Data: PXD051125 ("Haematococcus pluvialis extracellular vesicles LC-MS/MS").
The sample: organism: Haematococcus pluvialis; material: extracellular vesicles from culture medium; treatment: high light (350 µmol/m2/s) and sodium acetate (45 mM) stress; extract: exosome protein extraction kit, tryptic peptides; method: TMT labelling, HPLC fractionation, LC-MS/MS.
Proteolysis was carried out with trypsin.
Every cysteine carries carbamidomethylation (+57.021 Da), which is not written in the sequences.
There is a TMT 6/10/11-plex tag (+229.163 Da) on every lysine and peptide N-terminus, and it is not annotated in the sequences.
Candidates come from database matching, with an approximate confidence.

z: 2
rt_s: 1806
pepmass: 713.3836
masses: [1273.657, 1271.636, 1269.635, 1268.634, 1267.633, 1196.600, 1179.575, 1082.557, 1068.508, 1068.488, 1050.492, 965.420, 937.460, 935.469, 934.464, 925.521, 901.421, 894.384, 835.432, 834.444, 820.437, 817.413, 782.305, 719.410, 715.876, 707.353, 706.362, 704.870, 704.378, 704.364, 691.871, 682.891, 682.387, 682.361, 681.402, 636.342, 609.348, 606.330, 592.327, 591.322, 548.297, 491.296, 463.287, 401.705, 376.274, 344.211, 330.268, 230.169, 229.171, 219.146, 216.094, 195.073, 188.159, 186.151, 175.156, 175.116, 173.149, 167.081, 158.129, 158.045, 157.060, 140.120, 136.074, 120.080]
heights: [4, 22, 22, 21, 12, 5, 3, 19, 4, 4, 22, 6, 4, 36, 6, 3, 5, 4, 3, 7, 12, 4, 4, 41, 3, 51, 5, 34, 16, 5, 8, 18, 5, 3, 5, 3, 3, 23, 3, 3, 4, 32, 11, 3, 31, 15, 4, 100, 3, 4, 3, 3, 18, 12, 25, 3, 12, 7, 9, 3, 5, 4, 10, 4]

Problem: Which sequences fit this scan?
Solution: NFTDIDDK, 98%

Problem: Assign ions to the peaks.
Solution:
* 376.27 = y_1+
* 491.30 = y_2+
* 606.33 = y_3+
* 719.41 = y_4+
* 834.44 = y_5+
* 1082.56 = y_7+
* 344.21 = b_1+
* 592.33 = b_3+
* 707.35 = b_4+
* 820.44 = b_5+
* 935.47 = b_6+
* 1050.49 = b_7+
* 817.41 = y_5-NH3+
* 463.29 = a_2+
* 704.38 = prec-H2O++
* 704.87 = prec-NH3++
* 120.08 = immonium F
* 230.17 = whole tag